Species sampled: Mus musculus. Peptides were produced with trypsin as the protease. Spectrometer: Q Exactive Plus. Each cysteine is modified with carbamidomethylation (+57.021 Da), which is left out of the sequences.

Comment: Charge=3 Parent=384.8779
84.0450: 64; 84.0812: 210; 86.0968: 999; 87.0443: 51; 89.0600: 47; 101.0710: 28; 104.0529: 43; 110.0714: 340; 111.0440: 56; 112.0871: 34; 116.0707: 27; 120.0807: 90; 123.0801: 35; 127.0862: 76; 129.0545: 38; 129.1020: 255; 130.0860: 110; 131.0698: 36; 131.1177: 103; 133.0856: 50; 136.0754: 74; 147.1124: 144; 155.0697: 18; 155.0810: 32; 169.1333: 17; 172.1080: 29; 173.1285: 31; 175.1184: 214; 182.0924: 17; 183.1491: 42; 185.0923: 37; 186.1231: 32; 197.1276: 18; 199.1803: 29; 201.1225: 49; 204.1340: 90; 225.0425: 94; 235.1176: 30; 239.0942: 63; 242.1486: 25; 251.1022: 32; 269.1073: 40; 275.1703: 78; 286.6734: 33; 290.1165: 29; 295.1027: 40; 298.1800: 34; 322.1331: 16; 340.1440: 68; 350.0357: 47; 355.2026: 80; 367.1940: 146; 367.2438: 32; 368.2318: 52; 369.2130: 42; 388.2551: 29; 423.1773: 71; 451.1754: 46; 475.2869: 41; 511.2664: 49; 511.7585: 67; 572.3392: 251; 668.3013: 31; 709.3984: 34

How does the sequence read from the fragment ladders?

The 3+ precursor ion, m/z 384.8779, has neutral mass 1151.612 Da.

y ladder, read from the C-terminal end, beginning with water plus a proton (19.018):
y1 147.1124: +128.0946 = K
y2 204.1340: +57.0216 = G
y3 275.1703: +71.0363 = A
y4 388.2551: +113.0848 = L/I
y5 475.2869: +87.0318 = S
y6 572.3392: +97.0523 = P
y7 709.3984: +137.0592 = H
From the end of the y ladder to the whole peptide (MH+): 443.22 = unidentified residues

Putting the steps together: <443.22>HPSLAGK. This is not a full sequence. I and L are not distinguished.

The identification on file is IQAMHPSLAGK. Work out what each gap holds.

The gap of 443.22 is IQAM, calculated 443.220.
The whole peptide comes to 1151.612 Da, against 1151.612 measured.

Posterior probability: 99%
Fragment matches: 84.0450 = immonium Q-NH3, 84.0812 = immonium K-NH3, 86.0968 = immonium L/I, 101.0710 = immonium Q, 104.0529 = immonium M, 110.0714 = immonium H, 129.1020 = y1-H2O, 130.0860 = y1-NH3, 147.1124 = y1, 173.1285 = internal SL-CO, 185.0923 = internal PS, 186.1231 = y2-H2O, 201.1225 = internal SL, 204.1340 = y2, 235.1176 = internal HP, 242.1486 = b2, 269.1073 = internal MH, 275.1703 = y3, 286.6734 = y6++, 340.1440 = internal AMH, 355.2026 = y7++, 369.2130 = internal PSLA, 388.2551 = y4, 475.2869 = y5, 511.2664 = y10-H2O++, 511.7585 = y10-NH3++, 572.3392 = y6, 709.3984 = y7